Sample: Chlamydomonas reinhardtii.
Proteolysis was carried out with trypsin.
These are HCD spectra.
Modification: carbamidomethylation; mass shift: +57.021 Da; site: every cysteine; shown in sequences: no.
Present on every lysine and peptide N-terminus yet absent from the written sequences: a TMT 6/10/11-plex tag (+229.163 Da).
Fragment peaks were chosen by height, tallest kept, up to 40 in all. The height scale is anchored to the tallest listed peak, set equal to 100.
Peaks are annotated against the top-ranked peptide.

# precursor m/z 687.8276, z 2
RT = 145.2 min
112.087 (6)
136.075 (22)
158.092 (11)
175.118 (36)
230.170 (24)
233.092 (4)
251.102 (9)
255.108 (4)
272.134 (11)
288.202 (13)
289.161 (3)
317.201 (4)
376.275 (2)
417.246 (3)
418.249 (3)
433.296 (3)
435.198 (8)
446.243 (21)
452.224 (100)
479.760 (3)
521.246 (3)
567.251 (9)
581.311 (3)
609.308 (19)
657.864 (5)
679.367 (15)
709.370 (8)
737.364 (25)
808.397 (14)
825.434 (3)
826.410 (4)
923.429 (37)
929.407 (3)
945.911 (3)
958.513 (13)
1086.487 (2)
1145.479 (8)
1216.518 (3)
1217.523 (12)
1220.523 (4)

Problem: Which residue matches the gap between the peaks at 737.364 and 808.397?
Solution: gap=71.033; residue=alanine (A); residue mass=71.037

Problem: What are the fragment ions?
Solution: 452.224 y3 | 923.429 b6 | 175.118 y1 | 737.364 b4 | 230.170 tag ion | 136.075 immonium Y | 446.243 b2 | 609.308 b3 | 808.397 b5 | 158.092 y1-NH3 | 272.134 y2-NH3 | 567.251 y4 | 709.370 a4 | 435.198 y3-NH3 | 112.087 immonium R-NH3 | 317.201 b1 | 418.249 a2 | 929.407 y7 | 581.311 a3 | 289.161 y2 | 1086.487 b7

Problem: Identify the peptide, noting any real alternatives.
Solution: SEYQAN(deam)YNR (0.99)